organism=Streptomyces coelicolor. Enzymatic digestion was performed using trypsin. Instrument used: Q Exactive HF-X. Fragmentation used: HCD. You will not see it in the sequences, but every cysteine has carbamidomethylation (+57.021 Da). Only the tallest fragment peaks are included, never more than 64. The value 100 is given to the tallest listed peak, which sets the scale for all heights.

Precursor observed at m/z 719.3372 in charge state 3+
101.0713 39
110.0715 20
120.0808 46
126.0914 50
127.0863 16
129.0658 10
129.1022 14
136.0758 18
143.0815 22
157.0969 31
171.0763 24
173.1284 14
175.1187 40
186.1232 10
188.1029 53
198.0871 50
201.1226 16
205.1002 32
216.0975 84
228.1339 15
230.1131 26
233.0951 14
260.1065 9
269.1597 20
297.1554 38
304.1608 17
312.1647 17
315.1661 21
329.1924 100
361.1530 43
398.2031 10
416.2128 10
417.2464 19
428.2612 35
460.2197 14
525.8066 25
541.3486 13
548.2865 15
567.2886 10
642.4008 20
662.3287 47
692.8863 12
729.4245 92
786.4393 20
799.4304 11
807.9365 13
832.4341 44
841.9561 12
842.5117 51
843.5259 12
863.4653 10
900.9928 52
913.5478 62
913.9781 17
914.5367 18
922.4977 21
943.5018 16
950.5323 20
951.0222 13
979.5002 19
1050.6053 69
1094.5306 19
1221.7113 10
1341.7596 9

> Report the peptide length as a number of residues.
Its length is 18 residues.

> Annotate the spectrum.
101.0713: imm Q; 120.0808: imm F; 126.0914: imm K(ac)-NH3; 175.1187: y1; 205.1002: a2; 233.0951: b2; 304.1608: y2; 361.1530: b3; 417.2464: y3; 548.2865: y4; 662.3287: y5; 832.4341: y6; 979.5002: y7; 1094.5306: y8

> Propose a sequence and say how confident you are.
1. TMQLNVGGNM[Oxidation]DFK[Acetyl]NMLER [very high, 99%]

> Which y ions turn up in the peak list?
y1, y2, y3, y4, y5, y6, y7 and y8.